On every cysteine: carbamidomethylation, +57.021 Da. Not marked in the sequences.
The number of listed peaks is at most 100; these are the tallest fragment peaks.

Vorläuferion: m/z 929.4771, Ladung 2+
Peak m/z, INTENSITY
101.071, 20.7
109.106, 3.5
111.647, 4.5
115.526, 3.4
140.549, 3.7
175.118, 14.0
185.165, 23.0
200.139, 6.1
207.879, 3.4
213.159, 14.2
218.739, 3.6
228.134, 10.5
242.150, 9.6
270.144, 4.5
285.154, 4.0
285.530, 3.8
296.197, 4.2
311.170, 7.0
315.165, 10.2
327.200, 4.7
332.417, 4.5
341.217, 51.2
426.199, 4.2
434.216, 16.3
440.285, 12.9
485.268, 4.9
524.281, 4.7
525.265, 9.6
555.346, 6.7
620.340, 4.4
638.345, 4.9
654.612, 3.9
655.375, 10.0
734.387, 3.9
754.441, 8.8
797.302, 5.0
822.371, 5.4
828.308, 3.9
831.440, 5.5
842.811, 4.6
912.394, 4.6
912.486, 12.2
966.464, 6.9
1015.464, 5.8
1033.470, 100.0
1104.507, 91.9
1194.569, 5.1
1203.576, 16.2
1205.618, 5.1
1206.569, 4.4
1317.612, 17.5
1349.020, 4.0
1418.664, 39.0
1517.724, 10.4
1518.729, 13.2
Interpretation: VIQVTNVAPNATTDQMR (confidence 99%)
Elemental formula: C77H132N24O27S; Theoretical neutral mass: 1856.9414 Da; Precursor mass error: -1.0 ppm; Intensity explained: 77%; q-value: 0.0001; Protein match: Probable splicing factor, arginine/serine-rich 7 (LOC116302769, A0A6P8INQ6); Protein positions: 12-28
Fragment matches:
y9 1033.470
y10 1104.507
b3 341.217
y13 1418.664
a2 185.165
imm Q 101.071
y12 1317.612
y3 434.216
y11 1203.576
b2 213.159
y1 175.118
y14 isotope 1518.729
b4 440.285
int. QV 228.134
y14 1517.724
int. VTN 315.165
b6 655.375
int. IQ 242.150
b7 754.441
int. QV-CO 200.139
y9-H2O 1015.464
y7 822.371
b6-NH3 638.345
int. NVA 285.154

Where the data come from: The biological material was derived from Actinia fragacea. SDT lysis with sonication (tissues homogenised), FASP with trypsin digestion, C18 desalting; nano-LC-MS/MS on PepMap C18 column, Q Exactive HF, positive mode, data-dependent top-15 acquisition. Recorded for this sample: material: nematocysts; extract: SDT buffer protein extract, trypsin digest. The protein sample was treated with trypsin for digestion. Run on Q Exactive HF.